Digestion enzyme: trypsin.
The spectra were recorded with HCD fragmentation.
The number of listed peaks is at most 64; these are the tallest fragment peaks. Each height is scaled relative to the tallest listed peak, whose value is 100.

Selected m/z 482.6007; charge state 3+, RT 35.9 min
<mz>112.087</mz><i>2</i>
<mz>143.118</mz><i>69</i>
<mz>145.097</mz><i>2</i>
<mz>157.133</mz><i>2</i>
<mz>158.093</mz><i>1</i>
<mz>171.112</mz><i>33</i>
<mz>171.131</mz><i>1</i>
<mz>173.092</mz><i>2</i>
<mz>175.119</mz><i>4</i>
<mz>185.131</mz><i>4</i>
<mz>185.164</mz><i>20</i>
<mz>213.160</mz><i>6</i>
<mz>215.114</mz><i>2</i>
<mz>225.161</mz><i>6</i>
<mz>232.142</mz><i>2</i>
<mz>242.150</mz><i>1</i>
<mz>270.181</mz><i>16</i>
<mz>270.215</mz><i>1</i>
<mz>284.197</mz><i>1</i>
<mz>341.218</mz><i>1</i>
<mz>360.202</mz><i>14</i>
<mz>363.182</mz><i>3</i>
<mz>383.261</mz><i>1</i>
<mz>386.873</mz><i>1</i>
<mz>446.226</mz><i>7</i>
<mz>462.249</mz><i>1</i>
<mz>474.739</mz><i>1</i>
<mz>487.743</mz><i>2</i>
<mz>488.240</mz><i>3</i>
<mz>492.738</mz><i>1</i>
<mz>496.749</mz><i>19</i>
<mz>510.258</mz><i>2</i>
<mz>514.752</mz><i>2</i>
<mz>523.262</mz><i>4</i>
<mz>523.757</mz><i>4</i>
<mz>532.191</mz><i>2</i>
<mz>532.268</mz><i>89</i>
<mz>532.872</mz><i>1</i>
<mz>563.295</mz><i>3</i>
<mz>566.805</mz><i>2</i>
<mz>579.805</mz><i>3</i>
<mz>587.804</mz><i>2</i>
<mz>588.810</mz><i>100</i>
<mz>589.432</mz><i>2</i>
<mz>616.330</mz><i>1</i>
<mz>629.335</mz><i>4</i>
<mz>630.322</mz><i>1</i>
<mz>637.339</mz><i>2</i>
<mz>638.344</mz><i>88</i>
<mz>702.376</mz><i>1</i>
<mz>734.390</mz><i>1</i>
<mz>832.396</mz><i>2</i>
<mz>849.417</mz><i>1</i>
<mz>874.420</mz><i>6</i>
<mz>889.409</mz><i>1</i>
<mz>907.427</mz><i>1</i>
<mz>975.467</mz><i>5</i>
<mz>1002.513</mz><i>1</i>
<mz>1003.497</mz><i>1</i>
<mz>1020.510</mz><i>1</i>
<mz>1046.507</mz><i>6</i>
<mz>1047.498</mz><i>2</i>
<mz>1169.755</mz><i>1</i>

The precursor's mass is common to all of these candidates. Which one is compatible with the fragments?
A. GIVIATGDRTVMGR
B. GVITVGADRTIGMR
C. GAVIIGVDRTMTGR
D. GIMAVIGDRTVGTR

A
b and y ions with a match: 14 for A, 4 for B, 4 for C and 3 for D.

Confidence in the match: 99%
Fragment ions:
y1: 175.119
y2: 232.142
y3: 363.182
y4: 462.249
y5: 563.295
y6++: 360.202
y8++: 446.226
y9++: 496.749
y10++: 532.268
y11++: 588.810
y12++: 638.344
b2: 171.112
b3: 270.181
b4: 383.261
y1-NH3: 158.093
y2-NH3: 215.114
y6-NH3: 702.376
y8-NH3: 874.420
y9-NH3: 975.467
y9-H2O++: 487.743
y9-NH3++: 488.240
y10-NH3: 1046.507
y10-H2O++: 523.262
y10-NH3++: 523.757
y11-H2O++: 579.805
y12-H2O++: 629.335
a2: 143.118
AT-CO internal: 145.097
AT internal: 173.092
IV-CO internal: 185.164
IV internal: 213.160
VIA internal: 284.197
imm. R-NH3: 112.087